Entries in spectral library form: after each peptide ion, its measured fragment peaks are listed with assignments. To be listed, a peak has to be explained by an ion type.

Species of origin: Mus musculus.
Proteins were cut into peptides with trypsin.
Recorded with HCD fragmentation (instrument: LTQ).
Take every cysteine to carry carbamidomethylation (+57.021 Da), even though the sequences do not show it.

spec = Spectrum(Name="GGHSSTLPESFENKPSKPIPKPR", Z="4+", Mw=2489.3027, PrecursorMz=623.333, peakList={183.1492: (16.88, "int LP-CO"), 199.1078: (14.56, "int PE-CO"), 211.1440: (6.09, "int LP"), 227.1026: (22.67, "int PE"), 234.0983: (7.92, "b3-H2O"), 249.1634: (9.67, "y4²⁺"), 252.1089: (13.78, "b3"), 272.1717: (12.50, "y2"), 296.1238: (6.08, "int PES-H2O"), 313.1864: (9.77, "int KPS"), 314.1342: (8.97, "int PES"), 339.1410: (10.80, "b4"), 354.2316: (8.37, "y6²⁺"), 497.3194: (100.00, "y4"), 509.2107: (18.53, "b6-H2O"), 510.3220: (13.32, "y9²⁺"), 527.2210: (16.83, "b6"), 612.3061: (8.67, "a7"), 617.6755: (16.02, "y16³⁺"), 631.3911: (8.15, "y11²⁺"), 640.3048: (46.63, "b7"), 695.9109: (9.48, "y12²⁺"), 707.4562: (48.71, "y6"), 769.4448: (11.19, "y13²⁺"), 812.9620: (31.10, "y14²⁺"), 813.4628: (36.11, "y14²⁺ M+1"), 866.3991: (6.37, "b9"), 877.4833: (18.20, "y15²⁺"), 926.0100: (33.57, "y16²⁺"), 1019.6360: (33.50, "y9")})
Reliability: 0.99